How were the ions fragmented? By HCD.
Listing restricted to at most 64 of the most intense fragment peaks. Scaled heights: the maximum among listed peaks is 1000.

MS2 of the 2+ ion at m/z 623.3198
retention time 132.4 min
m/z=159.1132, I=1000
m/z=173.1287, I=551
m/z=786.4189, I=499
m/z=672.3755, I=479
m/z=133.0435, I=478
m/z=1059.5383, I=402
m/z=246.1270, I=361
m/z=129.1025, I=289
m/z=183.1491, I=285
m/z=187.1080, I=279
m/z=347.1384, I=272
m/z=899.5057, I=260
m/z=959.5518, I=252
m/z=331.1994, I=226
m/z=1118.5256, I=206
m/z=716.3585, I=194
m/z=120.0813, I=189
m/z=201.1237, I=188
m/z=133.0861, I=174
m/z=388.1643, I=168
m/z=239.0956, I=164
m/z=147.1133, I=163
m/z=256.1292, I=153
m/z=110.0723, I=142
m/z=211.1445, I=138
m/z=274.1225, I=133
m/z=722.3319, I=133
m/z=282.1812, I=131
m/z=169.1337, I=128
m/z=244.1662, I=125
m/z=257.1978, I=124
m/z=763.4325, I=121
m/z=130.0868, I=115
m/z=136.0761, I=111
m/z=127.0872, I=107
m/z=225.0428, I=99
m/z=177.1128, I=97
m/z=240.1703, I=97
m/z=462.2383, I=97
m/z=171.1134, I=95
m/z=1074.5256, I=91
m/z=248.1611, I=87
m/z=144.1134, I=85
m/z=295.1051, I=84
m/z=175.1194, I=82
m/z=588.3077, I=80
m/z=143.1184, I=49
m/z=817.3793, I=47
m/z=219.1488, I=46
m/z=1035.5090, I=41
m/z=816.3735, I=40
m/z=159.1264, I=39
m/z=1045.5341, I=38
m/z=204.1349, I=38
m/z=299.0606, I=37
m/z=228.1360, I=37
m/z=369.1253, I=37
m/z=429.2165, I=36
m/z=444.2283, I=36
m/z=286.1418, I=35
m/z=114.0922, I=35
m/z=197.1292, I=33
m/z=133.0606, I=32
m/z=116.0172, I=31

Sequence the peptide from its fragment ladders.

The precursor m/z of 623.3198 at charge 2+ translates to a neutral mass of 1244.625 Da.

Start at 19.018 (water plus a proton) and follow the y series from the C-terminus:
y1 147.1133: +128.0955 = K
y2 244.1662: +97.0529 = P
y3 331.1994: +87.0332 = S
y4 462.2383: +131.0389 = M
y6 672.3755: +210.1372 = possibly L/I + P
y7 786.4189: +114.0434 = N
y8 899.5057: +113.0868 = L/I
y9 1059.5383: +160.0326 = C(+57.02)
MH+ - last y ion: 186.09 = possibly W, or S + V

b ions: N-terminus first, starting mass one proton (1.007):
b2 187.1080: +186.1007 = possibly S + V
b3 347.1384: +160.0304 = C(+57.02)

What the steps support is <gap 186.1007>C(cam)LN<gap 210.1372>MSPK; they leave the rest open. Any L could be I.

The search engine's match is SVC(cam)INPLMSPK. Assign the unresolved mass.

SV weighs 186.100, for the gap of 186.1007.
PL weighs 210.137, for the gap of 210.1372.
Calculated mass 1244.626 Da; observed 1244.625 Da.

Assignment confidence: confident
Peak labels: 159.1132 a2 | 786.4189 y7 | 672.3755 y6 | 133.0435 immonium C(cam) | 1059.5383 y9 | 129.1025 y1-H2O | 187.1080 b2 | 347.1384 b3 | 899.5057 y8 | 331.1994 y3 | 388.1643 int(C(cam)IN) | 147.1133 y1 | 244.1662 y2 | 130.0868 y1-NH3 | 462.2383 y4 | 429.2165 int(PLMS) | 444.2283 y4-H2O